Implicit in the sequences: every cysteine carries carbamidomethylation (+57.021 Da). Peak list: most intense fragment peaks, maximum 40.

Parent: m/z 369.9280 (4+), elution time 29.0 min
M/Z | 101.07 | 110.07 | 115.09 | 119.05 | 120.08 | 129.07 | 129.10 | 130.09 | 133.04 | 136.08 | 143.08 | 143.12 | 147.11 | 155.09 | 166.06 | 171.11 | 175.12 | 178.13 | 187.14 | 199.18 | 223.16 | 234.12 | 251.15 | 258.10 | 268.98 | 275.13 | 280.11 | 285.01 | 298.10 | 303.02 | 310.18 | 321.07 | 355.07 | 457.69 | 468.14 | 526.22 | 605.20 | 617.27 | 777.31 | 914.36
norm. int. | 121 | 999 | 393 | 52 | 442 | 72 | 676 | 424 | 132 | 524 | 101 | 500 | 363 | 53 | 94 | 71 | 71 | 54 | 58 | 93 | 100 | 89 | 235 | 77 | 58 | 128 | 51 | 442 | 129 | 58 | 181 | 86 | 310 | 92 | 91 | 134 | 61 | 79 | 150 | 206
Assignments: y1+ = 147.11, y2+ = 310.18, y4+ = 617.27, y5+ = 777.31, y6+ = 914.36, y6++ = 457.69, y7++ = 526.22, b2+ = 143.08, y1-H2O+ = 129.10, y1-NH3+ = 130.09, a2+ = 115.09, int. AG-CO = 101.07, int. AG = 129.07, int. GL-CO = 143.12, int. GL = 171.11, int. LH-CO = 223.16, int. LH = 251.15, int. HH = 275.13, int. HC = 298.10, int. CC = 321.07, int. CCF = 468.14, int. HCCF = 605.20, immonium H = 110.07, immonium F = 120.08, immonium C(cam) = 133.04, immonium Y = 136.08
Shortlist:
1. AAGLLHHCCFYK (prob. 0.99)
Modifications: only the fixed ones
Chemical formula: C66H97N19O16S2
Precursor error: +1.8 ppm
Share of listed intensity explained: 81%
Measured neutral mass: 1475.683 Da
Order not fixed by the main ion series: G3-L5, C9-F10

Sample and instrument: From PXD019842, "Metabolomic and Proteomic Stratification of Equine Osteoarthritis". Sample from Equus caballus. For digestion, trypsin was used. Instrument | Q Exactive.